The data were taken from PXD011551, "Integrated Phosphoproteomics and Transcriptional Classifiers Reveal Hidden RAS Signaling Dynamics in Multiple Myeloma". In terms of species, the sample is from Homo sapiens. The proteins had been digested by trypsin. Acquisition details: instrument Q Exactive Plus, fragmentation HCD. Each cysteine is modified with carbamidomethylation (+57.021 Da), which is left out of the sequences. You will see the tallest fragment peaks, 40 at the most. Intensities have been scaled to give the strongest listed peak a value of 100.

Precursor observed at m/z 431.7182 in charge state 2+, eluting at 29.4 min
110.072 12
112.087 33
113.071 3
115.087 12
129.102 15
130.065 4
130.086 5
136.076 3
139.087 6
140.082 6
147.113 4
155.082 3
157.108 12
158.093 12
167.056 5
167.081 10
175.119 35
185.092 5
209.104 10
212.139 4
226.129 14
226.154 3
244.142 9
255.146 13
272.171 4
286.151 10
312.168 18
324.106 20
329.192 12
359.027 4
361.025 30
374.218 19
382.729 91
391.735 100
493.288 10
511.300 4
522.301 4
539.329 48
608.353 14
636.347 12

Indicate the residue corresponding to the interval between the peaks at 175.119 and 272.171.
Gap of 97.052 observed, consistent with residue mass 97.053 for proline (P).

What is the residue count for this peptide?
7 residues.

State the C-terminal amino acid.
Residue: arginine (R).

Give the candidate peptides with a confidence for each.
S(+79.97)RPGIPR
Reliability: probable
Alternative assignments: none in contention

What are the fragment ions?
112.087 is immonium R-NH3, 157.108 is y1-H2O, 158.093 is y1-NH3, 175.119 is y1, 226.129 is b2-H3PO4, 255.146 is y2-NH3, 272.171 is y2, 324.106 is b2, 382.729 is parent-H3PO4²⁺, 493.288 is b5-H3PO4, 522.301 is y5-NH3, 539.329 is y5

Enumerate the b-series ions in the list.
b2.